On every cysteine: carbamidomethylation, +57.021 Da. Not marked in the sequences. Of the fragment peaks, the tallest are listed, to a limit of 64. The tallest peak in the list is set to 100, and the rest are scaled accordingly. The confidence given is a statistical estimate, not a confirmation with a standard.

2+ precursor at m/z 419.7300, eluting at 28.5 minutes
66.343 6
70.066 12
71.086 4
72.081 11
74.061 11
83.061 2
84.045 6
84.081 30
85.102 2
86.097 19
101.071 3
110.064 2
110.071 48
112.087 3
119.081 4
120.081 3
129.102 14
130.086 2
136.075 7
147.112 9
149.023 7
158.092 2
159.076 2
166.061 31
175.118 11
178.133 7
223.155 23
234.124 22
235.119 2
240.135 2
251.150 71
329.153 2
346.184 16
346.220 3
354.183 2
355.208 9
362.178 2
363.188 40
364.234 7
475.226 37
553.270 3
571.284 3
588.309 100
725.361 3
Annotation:
175.118  y1 +R
346.184  y3 +GN
475.226  y4 +E
588.309  y5 +L
725.361  y6 +H
363.188  y6^2
251.150  b2 +LH
364.234  b3 +L
158.092  y1-17
329.153  y3-17
571.284  y5-17
354.183  y6-18^2
346.220  b3-18
223.155  a2
84.045  E-18 immonium
86.097  L/I immonium
110.071  H immonium
112.087  R-17 immonium
First choice: LHLEGNR
Estimated confidence: confident
Could also be: none
Modifications: none | Chemical formula: C35H59N13O11 | Calculated monoisotopic mass: 837.4457 Da | Error: -0.3 ppm | Matched intensity: 65% | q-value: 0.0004 | Precursor neutral mass: 837.445 Da

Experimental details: Digestion was done with trypsin. Mass spectrometer: Q Exactive Plus.